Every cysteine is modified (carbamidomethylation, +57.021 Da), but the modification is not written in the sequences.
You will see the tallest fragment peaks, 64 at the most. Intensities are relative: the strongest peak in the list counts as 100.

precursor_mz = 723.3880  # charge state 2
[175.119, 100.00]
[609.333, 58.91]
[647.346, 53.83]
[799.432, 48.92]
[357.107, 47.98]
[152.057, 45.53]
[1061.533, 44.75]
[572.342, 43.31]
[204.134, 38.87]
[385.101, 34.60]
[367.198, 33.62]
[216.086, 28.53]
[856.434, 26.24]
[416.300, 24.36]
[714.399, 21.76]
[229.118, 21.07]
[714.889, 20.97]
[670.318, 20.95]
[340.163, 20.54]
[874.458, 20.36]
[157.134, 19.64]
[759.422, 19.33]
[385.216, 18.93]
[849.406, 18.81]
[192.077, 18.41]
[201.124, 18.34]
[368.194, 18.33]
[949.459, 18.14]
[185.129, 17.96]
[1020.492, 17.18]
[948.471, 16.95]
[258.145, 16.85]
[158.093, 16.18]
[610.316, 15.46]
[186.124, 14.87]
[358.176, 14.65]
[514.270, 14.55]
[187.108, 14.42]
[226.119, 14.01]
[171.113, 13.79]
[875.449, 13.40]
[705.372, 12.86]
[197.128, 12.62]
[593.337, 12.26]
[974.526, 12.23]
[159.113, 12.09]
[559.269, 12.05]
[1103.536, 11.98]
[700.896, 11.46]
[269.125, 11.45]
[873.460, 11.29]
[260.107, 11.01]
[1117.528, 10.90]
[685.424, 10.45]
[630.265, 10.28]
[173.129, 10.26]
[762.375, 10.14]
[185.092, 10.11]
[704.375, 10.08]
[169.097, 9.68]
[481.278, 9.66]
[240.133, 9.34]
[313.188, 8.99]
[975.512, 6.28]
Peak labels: 175.119 y1+, 647.346 y6+, 762.375 y7+, 849.406 y8+, 948.471 y9+, 609.333 y11++, 229.118 b2+, 385.216 b3+, 799.432 b7+, 158.093 y1-NH3+, 368.194 b3-NH3+, 481.278 b4-NH3+, 201.124 a2+
Match: LDRLVSDISNASR (very strong)
Molecular formula: C59H104N20O22 | Bonds covered: 7 of 12 | Protein match: histidine kinase (chvG, Q5LVJ0) | Species: Ruegeria pomeroyi

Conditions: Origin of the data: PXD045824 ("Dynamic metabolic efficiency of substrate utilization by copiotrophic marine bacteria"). Organisms in this study: Alteromonas macleodii and Ruegeria pomeroyi DSS-3. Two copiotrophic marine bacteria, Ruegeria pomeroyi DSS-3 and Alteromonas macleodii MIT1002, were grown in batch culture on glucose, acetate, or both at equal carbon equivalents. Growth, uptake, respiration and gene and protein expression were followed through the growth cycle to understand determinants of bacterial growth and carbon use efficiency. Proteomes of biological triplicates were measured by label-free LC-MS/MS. The sample: strain: DSS-3; material: cells; medium: glucose + acetate. Digest: trypsin. Instrument of acquisition: Orbitrap Fusion.